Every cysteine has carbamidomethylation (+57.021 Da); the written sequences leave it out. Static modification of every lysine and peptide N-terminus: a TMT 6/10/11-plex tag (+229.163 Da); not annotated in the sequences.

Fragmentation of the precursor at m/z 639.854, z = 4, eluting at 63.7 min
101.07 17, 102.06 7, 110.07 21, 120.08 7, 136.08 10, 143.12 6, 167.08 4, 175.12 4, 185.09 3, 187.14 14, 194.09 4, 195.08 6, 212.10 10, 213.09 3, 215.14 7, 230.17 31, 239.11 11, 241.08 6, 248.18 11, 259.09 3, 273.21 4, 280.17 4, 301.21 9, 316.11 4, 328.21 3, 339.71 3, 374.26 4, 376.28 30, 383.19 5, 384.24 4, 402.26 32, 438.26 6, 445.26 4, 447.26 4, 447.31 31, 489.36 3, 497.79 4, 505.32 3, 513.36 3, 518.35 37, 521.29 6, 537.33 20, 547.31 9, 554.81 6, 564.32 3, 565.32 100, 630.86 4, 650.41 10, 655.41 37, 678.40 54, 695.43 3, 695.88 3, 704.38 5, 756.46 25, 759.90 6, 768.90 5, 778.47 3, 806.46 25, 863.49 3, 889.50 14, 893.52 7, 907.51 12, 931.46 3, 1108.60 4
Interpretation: ATYIQTIEEGINTHTHAAK (prob. 0.99)
Protein: Supervillin (Svil, Q8K4L3)
Location: 1469-1487
Precursor neutral mass: 2555.387 Da
Residues the ladder does not order: E9-I11
Assignments: 565.32 b3 | 678.40 b4 | 655.41 y4 | 518.35 y3 | 402.26 b2 | 447.31 y2 | 230.17 tag ion | 376.28 y1 | 806.46 b5 | 756.46 y5 | 110.07 imm. H | 537.33 a3 | 101.07 imm. Q | 889.50 b6-H2O | 187.14 internal TI-CO | 907.51 b6 | 239.11 internal TH | 136.08 imm. Y | 650.41 a4 | 547.31 b3-H2O | 301.21 b1 | 215.14 internal TI | 893.52 y6 | 102.06 imm. E | 241.08 internal EE-H2O | 759.90 y12-H2O^2 | 438.26 y6-H2O^2 | 554.81 y8^2 | 704.38 y11^2 | 768.90 y12^2 | 273.21 a1 | 447.26 y6^2 | 497.79 y7^2 | 374.26 a2 | 1108.60 y8 | 630.86 y10-H2O^2 | 316.11 internal EEG | 384.24 b2-H2O | 259.09 internal EE | 778.47 a5 | 328.21 y4^2

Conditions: Derived from Mus musculus. Sample conditions: material: skeletal muscle. Proteins were digested with trypsin. MS used: Q Exactive HF.